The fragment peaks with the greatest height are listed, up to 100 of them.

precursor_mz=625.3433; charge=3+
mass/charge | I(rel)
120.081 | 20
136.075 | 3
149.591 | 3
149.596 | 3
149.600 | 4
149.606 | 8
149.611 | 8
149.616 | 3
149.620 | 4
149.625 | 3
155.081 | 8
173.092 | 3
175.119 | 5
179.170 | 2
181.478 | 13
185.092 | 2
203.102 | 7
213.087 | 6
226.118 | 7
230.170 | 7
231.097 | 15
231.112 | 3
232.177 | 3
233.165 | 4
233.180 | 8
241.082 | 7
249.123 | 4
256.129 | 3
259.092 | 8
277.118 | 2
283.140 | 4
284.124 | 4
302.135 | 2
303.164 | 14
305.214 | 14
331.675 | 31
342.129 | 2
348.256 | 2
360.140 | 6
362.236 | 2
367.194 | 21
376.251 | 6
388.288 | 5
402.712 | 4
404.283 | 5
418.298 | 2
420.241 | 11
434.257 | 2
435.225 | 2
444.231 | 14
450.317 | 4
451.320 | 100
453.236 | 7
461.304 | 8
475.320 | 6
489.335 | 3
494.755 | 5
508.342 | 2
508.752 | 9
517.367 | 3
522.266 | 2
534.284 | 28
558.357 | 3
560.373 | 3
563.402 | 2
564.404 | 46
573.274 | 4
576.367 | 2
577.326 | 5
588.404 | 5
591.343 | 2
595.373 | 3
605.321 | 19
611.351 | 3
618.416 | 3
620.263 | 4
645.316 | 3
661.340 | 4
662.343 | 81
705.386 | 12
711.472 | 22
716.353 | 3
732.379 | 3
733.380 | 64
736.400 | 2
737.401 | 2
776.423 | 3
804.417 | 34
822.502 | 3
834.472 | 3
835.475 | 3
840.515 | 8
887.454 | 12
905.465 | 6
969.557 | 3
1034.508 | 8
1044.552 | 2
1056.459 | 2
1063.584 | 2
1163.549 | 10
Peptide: (+304.21)-DNAGAATEEFIK(+304.21)
Probability correct: 0.99
Chemical formula: C70[13C]14H134N16[15N]4O27
Precursor mass error: +0.1 ppm
Explained intensity: 65%
Bond coverage: 11 of 11
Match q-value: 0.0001
Observed mass: 1873.008 Da
Identified fragments:
451.32: y1
564.40: y2
711.47: y3
840.52: y4
969.56: y5
420.24: b1
534.28: b2
605.32: b3
662.34: b4
733.38: b5
804.42: b6
905.47: b7
1034.51: b8
1163.55: b9
822.50: y4-H2O
645.32: b4-NH3
716.35: b5-NH3
887.45: b7-H2O
577.33: a3
705.39: a5
776.42: a6
155.08: internal AT-H2O
173.09: internal AT
203.10: internal TE-CO
213.09: internal TE-H2O
231.10: internal TE
241.08: internal EE-H2O
249.12: internal EF-CO
259.09: internal EE
277.12: internal EF
284.12: internal ATE-H2O
302.14: internal ATE
342.13: internal TEE-H2O
360.14: internal TEE
120.08: immonium F
305.21: whole tag

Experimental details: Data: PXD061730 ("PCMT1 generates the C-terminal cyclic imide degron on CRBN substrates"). The study covers Homo sapiens and Mus musculus. Recorded for this sample: run type: fraction series; material: hippocampus; tmt channels: wild type and Crbn knockout mice (4 each); fraction: 14. The peptides come from proteins digested with trypsin. These are HCD spectra acquired on Orbitrap Eclipse.